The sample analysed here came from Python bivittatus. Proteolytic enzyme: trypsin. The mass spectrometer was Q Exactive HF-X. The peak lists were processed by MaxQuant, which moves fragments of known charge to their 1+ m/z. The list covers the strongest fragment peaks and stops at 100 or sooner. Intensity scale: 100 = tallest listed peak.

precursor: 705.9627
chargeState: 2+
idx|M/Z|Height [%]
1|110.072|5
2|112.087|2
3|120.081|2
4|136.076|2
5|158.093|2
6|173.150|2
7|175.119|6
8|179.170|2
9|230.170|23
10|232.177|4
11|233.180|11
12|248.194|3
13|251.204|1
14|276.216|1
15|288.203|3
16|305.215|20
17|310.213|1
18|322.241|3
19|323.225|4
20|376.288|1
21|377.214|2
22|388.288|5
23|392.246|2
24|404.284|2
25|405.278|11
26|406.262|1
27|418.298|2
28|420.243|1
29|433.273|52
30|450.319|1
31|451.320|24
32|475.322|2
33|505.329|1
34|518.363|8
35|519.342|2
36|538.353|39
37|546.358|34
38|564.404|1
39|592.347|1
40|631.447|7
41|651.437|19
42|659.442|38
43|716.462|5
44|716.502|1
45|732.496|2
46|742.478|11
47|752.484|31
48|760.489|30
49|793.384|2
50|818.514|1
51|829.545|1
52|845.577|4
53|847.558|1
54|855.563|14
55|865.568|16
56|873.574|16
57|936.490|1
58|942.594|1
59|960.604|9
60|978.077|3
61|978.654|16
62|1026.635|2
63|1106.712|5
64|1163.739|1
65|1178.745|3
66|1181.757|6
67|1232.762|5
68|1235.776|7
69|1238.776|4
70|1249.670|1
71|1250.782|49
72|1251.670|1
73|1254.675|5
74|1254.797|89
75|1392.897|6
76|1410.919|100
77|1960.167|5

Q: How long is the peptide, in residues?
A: Residues: 7.

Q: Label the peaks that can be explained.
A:
451.320 y(1)
538.353 y(2)
651.437 y(3)
752.484 y(4)
865.568 y(5)
978.654 y(6)
433.273 b(1)
546.358 b(2)
659.442 b(3)
760.489 b(4)
873.574 b(5)
960.604 b(6)
847.558 y(5)-H2O
742.478 b(4)-H2O
855.563 b(5)-H2O
942.594 b(6)-H2O
405.278 a(1)
518.363 a(2)
631.447 a(3)
732.496 a(4)
845.577 a(5)
1410.919 precursor
305.215 cleaved tag

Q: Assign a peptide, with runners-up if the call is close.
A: [TMTpro]-QLLTISK[TMTpro]
Confidence: 99%
Could also be: none

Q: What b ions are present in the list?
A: b1, b2, b3, b4, b5 and b6.